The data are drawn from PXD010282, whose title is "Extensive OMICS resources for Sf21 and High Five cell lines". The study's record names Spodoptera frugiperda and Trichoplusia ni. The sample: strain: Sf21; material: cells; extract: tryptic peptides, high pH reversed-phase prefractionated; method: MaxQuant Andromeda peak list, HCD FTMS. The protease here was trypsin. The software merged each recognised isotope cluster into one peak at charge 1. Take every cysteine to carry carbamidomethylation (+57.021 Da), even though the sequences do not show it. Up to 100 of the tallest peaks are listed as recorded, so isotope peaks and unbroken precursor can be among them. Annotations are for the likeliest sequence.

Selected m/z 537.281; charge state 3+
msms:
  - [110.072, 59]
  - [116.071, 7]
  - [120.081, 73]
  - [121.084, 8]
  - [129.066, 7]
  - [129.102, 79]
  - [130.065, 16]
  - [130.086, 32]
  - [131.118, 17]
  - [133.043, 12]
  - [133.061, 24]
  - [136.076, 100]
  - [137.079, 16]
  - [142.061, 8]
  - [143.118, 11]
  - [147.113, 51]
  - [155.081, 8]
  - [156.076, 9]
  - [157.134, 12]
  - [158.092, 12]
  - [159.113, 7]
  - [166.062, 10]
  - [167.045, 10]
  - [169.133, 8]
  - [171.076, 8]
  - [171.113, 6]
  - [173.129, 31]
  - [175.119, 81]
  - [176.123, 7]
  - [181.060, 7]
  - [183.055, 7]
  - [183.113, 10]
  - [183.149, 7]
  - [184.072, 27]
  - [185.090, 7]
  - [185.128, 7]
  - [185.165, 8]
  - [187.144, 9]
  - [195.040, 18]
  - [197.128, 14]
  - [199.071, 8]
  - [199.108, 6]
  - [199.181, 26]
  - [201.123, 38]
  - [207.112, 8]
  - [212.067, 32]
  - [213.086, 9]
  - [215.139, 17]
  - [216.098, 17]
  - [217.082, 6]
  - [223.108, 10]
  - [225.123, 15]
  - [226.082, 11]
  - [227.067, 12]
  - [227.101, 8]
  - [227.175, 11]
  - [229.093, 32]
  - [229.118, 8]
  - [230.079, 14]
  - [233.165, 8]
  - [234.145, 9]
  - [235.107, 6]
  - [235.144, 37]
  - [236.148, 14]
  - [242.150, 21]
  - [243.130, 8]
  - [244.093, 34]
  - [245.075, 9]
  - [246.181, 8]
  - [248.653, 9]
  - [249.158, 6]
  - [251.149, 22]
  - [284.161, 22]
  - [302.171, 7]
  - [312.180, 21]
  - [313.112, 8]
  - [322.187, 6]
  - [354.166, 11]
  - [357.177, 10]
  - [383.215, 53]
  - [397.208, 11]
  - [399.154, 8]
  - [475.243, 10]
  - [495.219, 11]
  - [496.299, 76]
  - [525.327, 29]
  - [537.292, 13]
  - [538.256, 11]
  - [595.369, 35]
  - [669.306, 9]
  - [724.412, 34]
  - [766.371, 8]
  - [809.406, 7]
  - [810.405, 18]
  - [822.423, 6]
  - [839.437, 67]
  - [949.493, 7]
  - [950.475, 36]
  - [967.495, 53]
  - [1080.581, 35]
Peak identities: 175.119 y1 +R; 312.180 y2 +H; 383.215 y3 +A; 496.299 y4 +L; 248.653 y4 2+; 595.369 y5 +V; 724.412 y6 +E; 839.437 y7 +D; 967.495 y8 +Q; 1080.581 y9 +I; 229.093 b2 +NN; 158.092 y1-NH3; 949.493 y8-H2O; 950.475 y8-NH3; 475.243 y8-H2O 2+; 212.067 b2-NH3; 313.112 b3-NH3; 284.161 int(TSI-H2O); 302.171 int(TSI); 322.187 int(LAH); 357.177 int(IQD); 110.072 H immonium; 176.123 y1 iso1
Peptide call: NNTSIIQDEVLAHR (99%)
Explained intensity: 37%
Neutral mass: 1608.821 Da